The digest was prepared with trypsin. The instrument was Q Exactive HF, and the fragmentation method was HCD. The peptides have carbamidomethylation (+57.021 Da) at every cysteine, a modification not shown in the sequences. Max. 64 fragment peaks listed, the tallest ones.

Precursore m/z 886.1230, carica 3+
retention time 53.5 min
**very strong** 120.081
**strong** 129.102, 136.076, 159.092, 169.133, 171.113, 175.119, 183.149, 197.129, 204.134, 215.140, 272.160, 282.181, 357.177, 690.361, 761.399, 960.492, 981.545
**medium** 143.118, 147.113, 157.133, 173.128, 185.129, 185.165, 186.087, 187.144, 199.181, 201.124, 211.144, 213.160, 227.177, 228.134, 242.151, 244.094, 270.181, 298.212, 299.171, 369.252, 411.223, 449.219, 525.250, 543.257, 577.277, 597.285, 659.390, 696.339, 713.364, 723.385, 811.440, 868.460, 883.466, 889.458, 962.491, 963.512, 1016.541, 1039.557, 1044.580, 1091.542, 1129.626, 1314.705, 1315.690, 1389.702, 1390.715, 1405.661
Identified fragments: y1-H2O+ at 129.102, y9+ at 960.492, y2+ at 204.134, y7+ at 761.399, a2+ at 215.140, y6+ at 690.361, b3+ at 357.177, immonium W at 159.092, y10+ at 1091.542, y1+ at 147.113, y4+ at 449.219, y5+ at 577.277, int IAN at 299.171, y8+ at 889.458, b8+ at 883.466, y19-H2O++ at 963.512, b10+ at 1039.557, b6+ at 713.364, int VLGV at 369.252, b6-NH3+ at 696.339, b4-H2O+ at 525.250, b4+ at 543.257, int VLG at 270.181, y13+ at 1405.661
Interpretation: ELNWAVLGVGVIANEMAQALQNMGK
Conf.: very strong, 99%
Modified residues: none; Chemical formula: C116H190N32O35S2; Calculated monoisotopic mass: 2655.3513 Da; Mass error: -1.5 ppm; Explained intensity: 37%; Backbone bonds with an ion: 15 of 24; Precursor neutral mass: 2655.347 Da